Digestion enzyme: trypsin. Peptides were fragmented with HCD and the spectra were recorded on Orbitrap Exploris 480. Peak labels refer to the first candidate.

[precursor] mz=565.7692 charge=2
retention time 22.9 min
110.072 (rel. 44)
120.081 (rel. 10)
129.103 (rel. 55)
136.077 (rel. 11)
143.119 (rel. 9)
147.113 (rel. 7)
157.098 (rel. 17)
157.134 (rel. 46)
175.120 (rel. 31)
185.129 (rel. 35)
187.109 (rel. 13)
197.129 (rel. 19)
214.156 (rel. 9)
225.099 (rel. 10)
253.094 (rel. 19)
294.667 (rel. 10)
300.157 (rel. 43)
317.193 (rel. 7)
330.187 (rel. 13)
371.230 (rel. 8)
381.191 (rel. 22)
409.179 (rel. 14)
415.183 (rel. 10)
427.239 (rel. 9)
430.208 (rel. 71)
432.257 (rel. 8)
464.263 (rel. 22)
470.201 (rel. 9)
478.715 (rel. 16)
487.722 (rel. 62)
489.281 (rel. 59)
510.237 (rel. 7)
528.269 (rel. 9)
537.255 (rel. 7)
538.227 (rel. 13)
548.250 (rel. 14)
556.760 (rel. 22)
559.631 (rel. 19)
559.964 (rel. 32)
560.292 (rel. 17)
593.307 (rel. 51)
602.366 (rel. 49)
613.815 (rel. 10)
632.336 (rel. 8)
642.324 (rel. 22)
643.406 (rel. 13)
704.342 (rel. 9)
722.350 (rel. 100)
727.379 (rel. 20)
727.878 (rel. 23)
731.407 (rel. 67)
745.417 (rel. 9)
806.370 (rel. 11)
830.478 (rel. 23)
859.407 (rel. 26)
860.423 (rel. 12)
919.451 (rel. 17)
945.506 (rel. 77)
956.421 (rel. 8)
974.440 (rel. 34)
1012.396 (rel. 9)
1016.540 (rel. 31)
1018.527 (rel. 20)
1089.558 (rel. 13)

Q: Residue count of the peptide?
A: 10 residues in total.

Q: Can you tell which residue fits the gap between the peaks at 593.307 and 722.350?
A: The separation is 129.043, consistent with glutamate (E) at residue mass 129.043.

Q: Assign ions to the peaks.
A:
y1 +R	175.12
y3 +AA	317.19
y4 +F	464.26
y5 +E	593.31
y6 +E	722.35
y7 +H	859.41
y7²⁺	430.21
y8 +D	974.44
y8²⁺	487.72
y9²⁺ +V	537.26
b2 +GV	157.10
b5 +DHE	538.23
b9	956.42
b9²⁺	478.72
y6-H2O	704.34
a2	129.10
parent-H2O²⁺	556.76
int DH-CO	225.10
int DH	253.09
H immonium	110.07
F immonium	120.08

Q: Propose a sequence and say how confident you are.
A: GVDHEEFAAR
Certainty: almost certain, 99%

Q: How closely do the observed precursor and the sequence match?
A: Theory gives m/z 565.7649; the error is then +7.6 ppm.

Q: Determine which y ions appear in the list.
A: y1, y3, y4, y5, y6, y7, y8 and y9.

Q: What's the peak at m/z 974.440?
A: Ion: y8. m/z: 974.440. Corresponds to the last 8 residues (DHEEFAAR), charge 1+.

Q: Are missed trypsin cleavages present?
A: None present.